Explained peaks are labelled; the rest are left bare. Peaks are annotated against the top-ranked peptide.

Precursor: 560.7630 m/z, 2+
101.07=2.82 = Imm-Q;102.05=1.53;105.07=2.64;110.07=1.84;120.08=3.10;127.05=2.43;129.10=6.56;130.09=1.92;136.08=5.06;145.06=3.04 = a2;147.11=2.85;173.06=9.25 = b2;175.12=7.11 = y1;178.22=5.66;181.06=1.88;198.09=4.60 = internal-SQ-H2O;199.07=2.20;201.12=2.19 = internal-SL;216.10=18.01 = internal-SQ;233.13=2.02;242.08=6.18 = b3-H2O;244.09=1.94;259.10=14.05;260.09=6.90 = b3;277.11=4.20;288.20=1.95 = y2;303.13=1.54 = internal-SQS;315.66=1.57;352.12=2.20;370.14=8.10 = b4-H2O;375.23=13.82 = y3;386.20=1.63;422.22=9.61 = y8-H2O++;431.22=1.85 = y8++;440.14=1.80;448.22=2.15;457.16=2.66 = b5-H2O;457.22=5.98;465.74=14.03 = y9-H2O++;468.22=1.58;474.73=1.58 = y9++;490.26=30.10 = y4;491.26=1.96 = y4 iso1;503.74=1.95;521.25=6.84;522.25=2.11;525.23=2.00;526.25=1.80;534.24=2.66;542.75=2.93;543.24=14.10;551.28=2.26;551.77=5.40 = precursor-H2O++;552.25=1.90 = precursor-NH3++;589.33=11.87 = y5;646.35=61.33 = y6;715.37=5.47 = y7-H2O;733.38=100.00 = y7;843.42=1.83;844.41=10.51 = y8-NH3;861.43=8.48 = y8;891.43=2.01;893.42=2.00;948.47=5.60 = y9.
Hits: {"GDSQSGVDSLR": 0.99}
Chemical formula: C43H73N15O20
Calculated monoisotopic mass: 1119.5156 Da
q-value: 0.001
Observed mass: 1119.511 Da
Specificity: one end was not made by the enzyme

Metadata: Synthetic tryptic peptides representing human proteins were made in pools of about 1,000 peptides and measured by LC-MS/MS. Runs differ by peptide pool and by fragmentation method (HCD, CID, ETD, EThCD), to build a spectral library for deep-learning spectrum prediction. Recorded for this sample: run type: standard; material: synthetic tryptic peptide pool. Which instrument and fragmentation? Orbitrap Fusion ETD and HCD. Material: synthetic peptides.